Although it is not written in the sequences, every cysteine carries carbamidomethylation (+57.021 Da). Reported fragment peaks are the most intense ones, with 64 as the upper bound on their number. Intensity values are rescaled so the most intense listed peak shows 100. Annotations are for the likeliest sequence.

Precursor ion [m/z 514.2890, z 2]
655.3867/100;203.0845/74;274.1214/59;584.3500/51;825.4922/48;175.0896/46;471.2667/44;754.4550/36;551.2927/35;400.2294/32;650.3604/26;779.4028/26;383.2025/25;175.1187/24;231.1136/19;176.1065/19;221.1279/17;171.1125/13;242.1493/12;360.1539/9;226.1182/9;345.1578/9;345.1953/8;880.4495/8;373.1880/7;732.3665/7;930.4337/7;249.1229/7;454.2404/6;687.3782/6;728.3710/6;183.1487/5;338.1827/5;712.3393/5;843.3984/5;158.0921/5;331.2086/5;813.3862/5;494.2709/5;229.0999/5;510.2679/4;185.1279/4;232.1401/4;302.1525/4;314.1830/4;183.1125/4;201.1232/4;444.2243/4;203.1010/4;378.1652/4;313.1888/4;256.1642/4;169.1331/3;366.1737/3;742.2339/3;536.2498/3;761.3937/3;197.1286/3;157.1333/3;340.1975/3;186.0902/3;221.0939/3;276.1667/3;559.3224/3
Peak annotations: y6 655.39 | b2 203.08 | b3 274.12 | y5 584.35 | y8 825.49 | a2 175.09 | y4 471.27 | y7 754.46 | y3 400.23 | y3-NH3 383.20 | y1 175.12 | int. AV 171.11 | int. AVA 242.15 | int. PQ 226.12 | a4 345.20 | b4 373.19 | y4-NH3 454.24 | y1-NH3 158.09 | int. AL 185.13 | int. MAV 302.15 | b5 444.22 | int. ALA 256.16 | int. AL-CO 157.13
Peptide: AMAVALAPQR 99%
Calculated monoisotopic mass: 1026.5644 Da | Error: -1.0 ppm | Share of listed intensity explained: 67% | Residues whose order the peaks leave open: A1-M2, P8-Q9
Likely interfering peptide: FTEVGYVGR, 2+, precursor 514.26. Ions: y2 232.14 | b2 249.12 | y3 331.21 | b3 378.17 | y4 494.27 | y5 551.29 | y6 650.36 | y7 779.40 | y8 880.45

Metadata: Species in the dataset: Alteromonas macleodii and Ruegeria pomeroyi DSS-3. Protease: trypsin. The measurements were made on Orbitrap Fusion.